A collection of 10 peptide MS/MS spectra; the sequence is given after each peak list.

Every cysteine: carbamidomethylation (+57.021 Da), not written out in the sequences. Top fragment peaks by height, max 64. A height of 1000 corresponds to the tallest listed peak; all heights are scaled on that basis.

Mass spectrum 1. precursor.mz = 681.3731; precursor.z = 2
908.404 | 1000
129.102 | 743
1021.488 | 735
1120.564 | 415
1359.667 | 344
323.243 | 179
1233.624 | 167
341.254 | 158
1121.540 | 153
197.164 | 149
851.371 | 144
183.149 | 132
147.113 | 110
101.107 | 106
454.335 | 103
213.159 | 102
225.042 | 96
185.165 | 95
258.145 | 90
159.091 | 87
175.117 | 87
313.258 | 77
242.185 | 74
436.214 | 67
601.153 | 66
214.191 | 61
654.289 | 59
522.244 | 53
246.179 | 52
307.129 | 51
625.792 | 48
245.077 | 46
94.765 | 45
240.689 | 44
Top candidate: KLVIGGTQESSSR
Estimated confidence: confident
Runners-up: none
Modified residues: none | Precursor mass error: +0.4 ppm
Assigned peaks:
| m/z | ion |
|---|---|
| 175.117 | y(1) |
| 436.214 | y(4) |
| 851.371 | y(8) |
| 908.404 | y(9) |
| 1021.488 | y(10) |
| 1120.564 | y(11) |
| 1233.624 | y(12) |
| 242.185 | b(2) |
| 341.254 | b(3) |
| 454.335 | b(4) |
| 323.243 | b(3)-H2O |
| 101.107 | a(1) |
| 214.191 | a(2) |
| 313.258 | a(3) |
| 185.165 | int(LV-CO) |
| 213.159 | int(LV) |

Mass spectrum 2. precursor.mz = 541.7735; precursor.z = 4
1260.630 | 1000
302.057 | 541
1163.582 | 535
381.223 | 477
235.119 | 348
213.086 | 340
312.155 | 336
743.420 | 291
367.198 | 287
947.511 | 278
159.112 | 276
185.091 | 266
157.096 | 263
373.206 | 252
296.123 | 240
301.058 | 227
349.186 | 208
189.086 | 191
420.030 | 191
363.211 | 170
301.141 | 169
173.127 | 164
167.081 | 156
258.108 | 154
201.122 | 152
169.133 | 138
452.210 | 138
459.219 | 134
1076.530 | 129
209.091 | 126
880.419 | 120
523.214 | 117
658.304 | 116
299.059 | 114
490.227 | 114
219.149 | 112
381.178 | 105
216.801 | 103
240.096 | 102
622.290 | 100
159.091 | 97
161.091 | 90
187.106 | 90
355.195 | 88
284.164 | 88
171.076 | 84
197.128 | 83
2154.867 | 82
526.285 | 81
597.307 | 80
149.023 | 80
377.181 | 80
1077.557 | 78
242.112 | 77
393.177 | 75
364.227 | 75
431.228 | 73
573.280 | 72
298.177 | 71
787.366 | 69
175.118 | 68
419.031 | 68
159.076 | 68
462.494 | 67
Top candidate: STSAPDVFVPSEGFSFKPHK
Estimated confidence: fairly confident
Runners-up: none
Modified residues: none | Precursor mass error: +0.6 ppm
Assigned peaks:
| m/z | ion |
|---|---|
| 381.223 | y(3) |
| 743.420 | y(6) |
| 947.511 | y(8) |
| 1163.582 | y(10) |
| 1260.630 | y(11) |
| 189.086 | b(2) |
| 658.304 | b(7) |
| 363.211 | y(6)-H2O++ |
| 171.076 | b(2)-H2O |
| 258.108 | b(3)-H2O |
| 787.366 | b(8)-H2O |
| 161.091 | a(2) |
| 312.155 | int(PDV) |
| 431.228 | int(FVPS) |
| 459.219 | int(PDVF) |

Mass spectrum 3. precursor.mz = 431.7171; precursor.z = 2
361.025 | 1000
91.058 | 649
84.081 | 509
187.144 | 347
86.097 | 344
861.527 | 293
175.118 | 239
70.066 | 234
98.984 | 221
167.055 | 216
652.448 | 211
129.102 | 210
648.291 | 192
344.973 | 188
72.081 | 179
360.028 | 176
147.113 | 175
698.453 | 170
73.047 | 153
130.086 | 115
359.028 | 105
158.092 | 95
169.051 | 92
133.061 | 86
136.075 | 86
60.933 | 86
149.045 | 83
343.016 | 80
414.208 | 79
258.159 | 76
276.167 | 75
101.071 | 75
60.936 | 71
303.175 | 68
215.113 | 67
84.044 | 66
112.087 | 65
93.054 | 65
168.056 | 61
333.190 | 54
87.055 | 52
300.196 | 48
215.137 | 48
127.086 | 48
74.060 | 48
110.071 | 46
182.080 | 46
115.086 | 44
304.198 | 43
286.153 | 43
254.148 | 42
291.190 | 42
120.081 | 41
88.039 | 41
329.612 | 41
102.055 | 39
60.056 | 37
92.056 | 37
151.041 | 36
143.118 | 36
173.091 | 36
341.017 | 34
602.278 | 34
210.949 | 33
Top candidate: TLNEETR
Estimated confidence: fairly confident
Runners-up: none
Modified residues: none | Precursor mass error: +0.5 ppm
Assigned peaks:
| m/z | ion |
|---|---|
| 175.118 | y(1) |
| 276.167 | y(2) |
| 648.291 | y(5) |
| 215.137 | b(2) |
| 158.092 | y(1)-NH3 |
| 258.159 | y(2)-H2O |
| 74.060 | a(1) |
| 187.144 | a(2) |
| 84.044 | E-H2O immonium |
| 86.097 | L/I immonium |
| 87.055 | N immonium |
| 102.055 | E immonium |
| 112.087 | R-NH3 immonium |

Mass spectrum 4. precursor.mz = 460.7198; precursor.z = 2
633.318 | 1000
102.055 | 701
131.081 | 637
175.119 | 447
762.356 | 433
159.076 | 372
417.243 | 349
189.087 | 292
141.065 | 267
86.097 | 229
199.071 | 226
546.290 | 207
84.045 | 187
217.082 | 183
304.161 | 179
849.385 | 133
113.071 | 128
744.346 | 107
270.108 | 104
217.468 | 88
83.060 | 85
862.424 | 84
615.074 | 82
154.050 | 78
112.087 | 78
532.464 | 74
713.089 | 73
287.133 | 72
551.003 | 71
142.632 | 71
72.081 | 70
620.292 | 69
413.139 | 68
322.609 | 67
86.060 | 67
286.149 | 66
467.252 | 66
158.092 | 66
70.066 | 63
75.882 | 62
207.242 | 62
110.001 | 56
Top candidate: ASESELER
Estimated confidence: confident
Runners-up: none
Modified residues: none | Precursor mass error: +0.4 ppm
Assigned peaks:
| m/z | ion |
|---|---|
| 175.119 | y(1) |
| 304.161 | y(2) |
| 417.243 | y(3) |
| 546.290 | y(4) |
| 633.318 | y(5) |
| 762.356 | y(6) |
| 849.385 | y(7) |
| 159.076 | b(2) |
| 158.092 | y(1)-NH3 |
| 286.149 | y(2)-H2O |
| 287.133 | y(2)-NH3 |
| 744.346 | y(6)-H2O |
| 141.065 | b(2)-H2O |
| 270.108 | b(3)-H2O |
| 131.081 | a(2) |
| 189.087 | int(SE-CO) |
| 199.071 | int(SE-H2O) |
| 217.082 | int(SE) |
| 84.045 | E-H2O immonium |
| 86.097 | L/I immonium |
| 102.055 | E immonium |
| 112.087 | R-NH3 immonium |

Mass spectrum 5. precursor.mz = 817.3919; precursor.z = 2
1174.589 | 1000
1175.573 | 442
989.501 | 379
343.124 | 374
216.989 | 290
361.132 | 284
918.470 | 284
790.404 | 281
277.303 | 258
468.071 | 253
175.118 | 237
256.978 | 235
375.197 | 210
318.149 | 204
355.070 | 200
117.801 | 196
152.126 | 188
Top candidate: SGSEVGQAQQSSIAER
Estimated confidence: fairly confident
Runners-up: none
Modified residues: none | Precursor mass error: -0.7 ppm
Assigned peaks:
| m/z | ion |
|---|---|
| 175.118 | y(1) |
| 375.197 | y(3) |
| 790.404 | y(7) |
| 918.470 | y(8) |
| 989.501 | y(9) |
| 1174.589 | y(11) |
| 361.132 | b(4) |
| 343.124 | b(4)-H2O |

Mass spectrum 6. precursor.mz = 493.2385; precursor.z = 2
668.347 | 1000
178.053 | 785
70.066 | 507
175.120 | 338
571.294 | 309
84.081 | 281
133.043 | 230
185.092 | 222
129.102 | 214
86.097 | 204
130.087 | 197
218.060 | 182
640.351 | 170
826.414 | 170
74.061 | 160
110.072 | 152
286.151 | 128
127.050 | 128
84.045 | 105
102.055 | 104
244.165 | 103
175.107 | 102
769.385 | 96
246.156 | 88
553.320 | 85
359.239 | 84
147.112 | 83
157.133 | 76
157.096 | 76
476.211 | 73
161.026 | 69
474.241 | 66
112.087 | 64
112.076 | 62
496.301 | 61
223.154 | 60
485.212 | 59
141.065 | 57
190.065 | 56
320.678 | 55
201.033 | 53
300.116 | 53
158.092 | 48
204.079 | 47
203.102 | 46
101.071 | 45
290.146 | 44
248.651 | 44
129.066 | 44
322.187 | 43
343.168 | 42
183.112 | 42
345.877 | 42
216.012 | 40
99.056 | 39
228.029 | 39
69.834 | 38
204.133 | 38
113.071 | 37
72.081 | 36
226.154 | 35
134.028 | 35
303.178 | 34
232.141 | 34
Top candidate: TTDPPNQGR
Estimated confidence: confident
Runners-up: none
Modified residues: none | Precursor mass error: -0.0 ppm
Assigned peaks:
| m/z | ion |
|---|---|
| 175.120 | y(1) |
| 232.141 | y(2) |
| 474.241 | y(4) |
| 571.294 | y(5) |
| 286.151 | y(5)++ |
| 668.347 | y(6) |
| 203.102 | b(2) |
| 158.092 | y(1)-NH3 |
| 343.168 | y(3)-NH3 |
| 185.092 | b(2)-H2O |
| 300.116 | b(3)-H2O |
| 74.061 | a(1) |
| 175.107 | a(2) |
| 70.066 | P immonium |
| 84.045 | Q-NH3 immonium |
| 101.071 | Q immonium |
| 112.087 | R-NH3 immonium |

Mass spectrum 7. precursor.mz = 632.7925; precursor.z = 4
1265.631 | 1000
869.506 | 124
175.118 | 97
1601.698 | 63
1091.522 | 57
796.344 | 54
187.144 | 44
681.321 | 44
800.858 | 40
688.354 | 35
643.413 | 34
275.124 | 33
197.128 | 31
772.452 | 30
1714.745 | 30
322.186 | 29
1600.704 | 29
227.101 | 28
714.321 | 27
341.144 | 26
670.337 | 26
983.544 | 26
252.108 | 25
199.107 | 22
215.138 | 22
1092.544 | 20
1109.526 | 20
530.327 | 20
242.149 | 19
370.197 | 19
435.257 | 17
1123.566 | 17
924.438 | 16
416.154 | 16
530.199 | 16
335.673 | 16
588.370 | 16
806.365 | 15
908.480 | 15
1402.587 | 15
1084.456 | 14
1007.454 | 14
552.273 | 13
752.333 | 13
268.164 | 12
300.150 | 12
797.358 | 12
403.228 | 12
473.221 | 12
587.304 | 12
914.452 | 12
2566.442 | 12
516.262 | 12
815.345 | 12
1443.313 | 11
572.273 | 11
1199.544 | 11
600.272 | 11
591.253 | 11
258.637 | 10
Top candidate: LTALDYHNPTGFNCKDETEFR
Estimated confidence: confident
Runners-up: none
Modified residues: only the fixed ones | Precursor mass error: -1.1 ppm
Assigned peaks:
| m/z | ion |
|---|---|
| 175.118 | y(1) |
| 322.186 | y(2) |
| 552.273 | y(4) |
| 681.321 | y(5) |
| 796.344 | y(6) |
| 924.438 | y(7) |
| 1084.456 | y(8) |
| 1402.587 | y(11) |
| 752.333 | y(12)++ |
| 1600.704 | y(13) |
| 800.858 | y(13)++ |
| 1714.745 | y(14) |
| 215.138 | b(2) |
| 591.253 | y(9)-NH3++ |
| 197.128 | b(2)-H2O |
| 268.164 | b(3)-H2O |
| 1109.526 | b(10)-NH3 |
| 714.321 | b(13)-NH3++ |
| 187.144 | a(2) |
| 416.154 | int(DYH) |
| 530.199 | int(DYHN) |

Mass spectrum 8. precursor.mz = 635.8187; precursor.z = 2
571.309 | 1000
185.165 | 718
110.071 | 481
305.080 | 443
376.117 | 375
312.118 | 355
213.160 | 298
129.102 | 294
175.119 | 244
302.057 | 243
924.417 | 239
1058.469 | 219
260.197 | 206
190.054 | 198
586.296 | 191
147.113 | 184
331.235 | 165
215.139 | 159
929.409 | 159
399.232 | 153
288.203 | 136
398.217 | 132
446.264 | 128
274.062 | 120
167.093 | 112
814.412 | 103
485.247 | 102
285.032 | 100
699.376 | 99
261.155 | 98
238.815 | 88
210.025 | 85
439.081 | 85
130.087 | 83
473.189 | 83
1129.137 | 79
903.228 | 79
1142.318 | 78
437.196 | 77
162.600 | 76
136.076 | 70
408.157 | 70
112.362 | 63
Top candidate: VLEDDITSHNK
Estimated confidence: confident
Runners-up: none
Modified residues: none | Precursor mass error: +2.2 ppm
Assigned peaks:
| m/z | ion |
|---|---|
| 147.113 | y(1) |
| 261.155 | y(2) |
| 398.217 | y(3) |
| 485.247 | y(4) |
| 586.296 | y(5) |
| 699.376 | y(6) |
| 814.412 | y(7) |
| 1058.469 | y(9) |
| 213.160 | b(2) |
| 129.102 | y(1)-H2O |
| 130.087 | y(1)-NH3 |
| 185.165 | a(2) |
| 473.189 | int(LEDD) |
| 110.071 | H immonium |

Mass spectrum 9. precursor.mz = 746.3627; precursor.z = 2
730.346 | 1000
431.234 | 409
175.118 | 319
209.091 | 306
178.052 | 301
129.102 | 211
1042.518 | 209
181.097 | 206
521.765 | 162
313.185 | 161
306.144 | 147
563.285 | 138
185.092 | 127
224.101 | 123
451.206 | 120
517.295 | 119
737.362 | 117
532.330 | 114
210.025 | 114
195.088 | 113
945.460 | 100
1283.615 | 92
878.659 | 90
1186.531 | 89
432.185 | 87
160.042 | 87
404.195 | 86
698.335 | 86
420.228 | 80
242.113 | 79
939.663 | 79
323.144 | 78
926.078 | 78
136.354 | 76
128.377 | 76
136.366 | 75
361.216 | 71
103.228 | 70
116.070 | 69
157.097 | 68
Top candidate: (pyro)-QPPSGPSKPSDGQAR
Estimated confidence: confident
Runners-up: none
Modified residues: cyclisation to pyroglutamate on the N-terminus | Precursor mass error: -0.4 ppm
Assigned peaks:
| m/z | ion |
|---|---|
| 175.118 | y(1) |
| 431.234 | y(4) |
| 730.346 | y(7) |
| 1042.518 | y(10) |
| 521.765 | y(10)++ |
| 209.091 | b(2) |
| 306.144 | b(3) |
| 432.185 | b(5)-H2O |
| 181.097 | a(2) |
| 737.362 | parent-H2O++ |
| 157.097 | int(PS-CO) |
| 185.092 | int(PS) |
| 224.101 | int(PSG-H2O) |
| 242.113 | int(PSG) |
| 313.185 | int(PSK) |

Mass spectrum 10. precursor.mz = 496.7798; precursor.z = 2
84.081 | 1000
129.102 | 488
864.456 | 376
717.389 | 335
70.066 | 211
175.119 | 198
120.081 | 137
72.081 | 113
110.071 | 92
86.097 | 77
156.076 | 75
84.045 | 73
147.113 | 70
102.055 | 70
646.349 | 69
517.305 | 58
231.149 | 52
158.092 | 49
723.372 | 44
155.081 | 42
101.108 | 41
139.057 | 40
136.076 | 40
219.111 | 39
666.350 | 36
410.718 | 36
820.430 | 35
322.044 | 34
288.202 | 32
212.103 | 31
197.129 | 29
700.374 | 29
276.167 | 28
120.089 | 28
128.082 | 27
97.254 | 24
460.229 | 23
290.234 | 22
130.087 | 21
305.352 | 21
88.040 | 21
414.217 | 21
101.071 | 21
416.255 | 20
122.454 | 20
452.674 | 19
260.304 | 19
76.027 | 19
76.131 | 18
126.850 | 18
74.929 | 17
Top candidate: KFAEQTLR
Estimated confidence: confident
Runners-up: none
Modified residues: none | Precursor mass error: -0.0 ppm
Assigned peaks:
| m/z | ion |
|---|---|
| 175.119 | y(1) |
| 288.202 | y(2) |
| 517.305 | y(4) |
| 646.349 | y(5) |
| 717.389 | y(6) |
| 864.456 | y(7) |
| 276.167 | b(2) |
| 158.092 | y(1)-NH3 |
| 101.108 | a(1) |
| 84.045 | E-H2O immonium |
| 84.081 | K-NH3 immonium |
| 86.097 | L/I immonium |
| 101.071 | Q immonium |
| 102.055 | E immonium |
| 120.081 | F immonium |

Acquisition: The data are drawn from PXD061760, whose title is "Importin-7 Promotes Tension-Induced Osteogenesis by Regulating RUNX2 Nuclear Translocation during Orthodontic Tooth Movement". Organism(s): Rattus norvegicus. Proteolytic enzyme: trypsin. The experiment used Q Exactive as its mass spectrometer. Multiply charged fragments may be listed at their singly charged m/z, since the data were charge-deconvoluted.